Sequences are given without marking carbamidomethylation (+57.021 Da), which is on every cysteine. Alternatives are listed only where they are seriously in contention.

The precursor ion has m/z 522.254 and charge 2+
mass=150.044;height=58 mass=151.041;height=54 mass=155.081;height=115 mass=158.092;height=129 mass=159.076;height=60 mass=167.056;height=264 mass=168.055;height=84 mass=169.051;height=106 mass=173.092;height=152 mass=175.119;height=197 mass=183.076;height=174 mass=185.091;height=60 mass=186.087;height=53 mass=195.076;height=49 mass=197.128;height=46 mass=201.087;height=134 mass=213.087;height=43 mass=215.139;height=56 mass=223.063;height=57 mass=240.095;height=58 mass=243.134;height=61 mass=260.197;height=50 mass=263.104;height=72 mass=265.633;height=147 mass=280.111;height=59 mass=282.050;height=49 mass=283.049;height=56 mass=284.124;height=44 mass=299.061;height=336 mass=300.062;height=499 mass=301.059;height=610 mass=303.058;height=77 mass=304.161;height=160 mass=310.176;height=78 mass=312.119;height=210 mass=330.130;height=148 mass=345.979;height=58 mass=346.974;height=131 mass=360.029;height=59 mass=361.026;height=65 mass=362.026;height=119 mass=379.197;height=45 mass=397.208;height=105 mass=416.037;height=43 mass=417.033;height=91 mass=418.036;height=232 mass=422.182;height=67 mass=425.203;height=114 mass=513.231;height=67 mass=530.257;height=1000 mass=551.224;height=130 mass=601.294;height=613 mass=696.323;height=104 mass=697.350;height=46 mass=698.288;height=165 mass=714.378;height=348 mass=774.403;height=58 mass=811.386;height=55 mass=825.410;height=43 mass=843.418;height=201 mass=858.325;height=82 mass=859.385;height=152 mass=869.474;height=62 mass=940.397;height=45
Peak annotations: 530.257 -> y4+; 601.294 -> y5+; 714.378 -> y6+; 312.119 -> b3-H2O+; 843.418 -> y7+; 175.119 -> y1+; 183.076 -> b2-H2O+; 304.161 -> y2+; 173.092 -> a2+; 330.130 -> b3+; 265.633 -> y4++; 201.087 -> b2+; 158.092 -> y1-NH3+; 425.203 -> b4-H2O+; 513.231 -> y4-NH3+; 243.134 -> int EL; 215.139 -> int EL-CO; 697.350 -> y6-NH3+; 825.410 -> y7-H2O+
Proposed peptide: EAELAPEER
P(correct): 99%
Alternative assignments: none
PTMs: none | Molecular formula: C43H70N12O18 | Monoisotopic mass: 1042.4931 Da | Cleavages seen: 6 of 8 | Protein match: Ribosome hibernation promoting factor (hpf, O67537) | Organism: Aquifex aeolicus | Specificity: one end was not made by the enzyme | Stretches of unproven order: E1-A2, P6-E7

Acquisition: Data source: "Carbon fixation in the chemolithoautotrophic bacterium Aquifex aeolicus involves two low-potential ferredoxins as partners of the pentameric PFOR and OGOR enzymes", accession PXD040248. Sample species: Aquifex aeolicus. Sample conditions: strain: VF5; material: cells; medium: SME mineral medium with thiosulfate under H2/CO2; time: late exponential phase; extract: total protein extract (5% SDS), S-Trap digestion. Protease used: trypsin. The spectra come from Q Exactive, and fragmentation was by HCD.